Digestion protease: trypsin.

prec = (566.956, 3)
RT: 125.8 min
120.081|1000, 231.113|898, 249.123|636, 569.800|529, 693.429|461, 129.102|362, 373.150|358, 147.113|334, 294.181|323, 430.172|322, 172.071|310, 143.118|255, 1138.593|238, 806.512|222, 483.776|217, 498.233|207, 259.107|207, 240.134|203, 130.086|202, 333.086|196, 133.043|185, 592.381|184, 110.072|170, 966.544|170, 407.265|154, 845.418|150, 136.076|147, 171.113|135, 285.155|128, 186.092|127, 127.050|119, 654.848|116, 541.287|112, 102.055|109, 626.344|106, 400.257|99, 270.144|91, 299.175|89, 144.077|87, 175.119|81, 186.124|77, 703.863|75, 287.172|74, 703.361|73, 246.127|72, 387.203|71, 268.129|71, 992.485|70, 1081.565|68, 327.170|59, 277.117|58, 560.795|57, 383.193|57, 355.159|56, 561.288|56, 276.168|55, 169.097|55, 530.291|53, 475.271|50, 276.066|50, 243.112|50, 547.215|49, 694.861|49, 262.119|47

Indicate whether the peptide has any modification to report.
Modified: yes (carbamidomethylation on C8 and carbamidomethylation on K11).

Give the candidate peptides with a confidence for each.
- EFNGLGDC[+57.0215]LTK[+57.0215]IFK - fairly confident

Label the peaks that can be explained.
  120.081 immonium F
  249.123 a2+
  569.800 y9++
  693.429 y5+
  129.102 y1-H2O+
  373.150 b3-H2O+
  147.113 y1+
  294.181 y2+
  430.172 b4-H2O+
  172.071 internal-NG
  143.118 internal-GL-CO
  1138.593 y9+
  806.512 y6+
  483.776 y7++
  259.107 b2-H2O+
  130.086 y1-NH3+
  333.086 internal-GDC[+57.0215]
  133.043 immonium C(cam)
  592.381 y4+
  966.544 y7+
  407.265 y3+
  171.113 internal-GL
  285.155 internal-NGL
  654.848 y11++
  541.287 y8++
  102.055 a1+
  626.344 y10++
  400.257 internal-LTK[+57.0215]
  144.077 internal-NG-CO
  703.863 y12-NH3++ iso1
  287.172 internal-TK[+57.0215]
  703.361 y12-NH3++
  1081.565 y8+
  277.117 b2+
  560.795 y9-H2O++
  276.168 y2-H2O+
  276.066 internal-DC[+57.0215]
  262.119 internal-FN

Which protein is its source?
ADP/ATP translocase 1 (Slc25a4, P48962), residues 153 to 166.

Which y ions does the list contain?
y1, y2, y3, y4, y5, y6, y7, y8, y9, y10 and y11.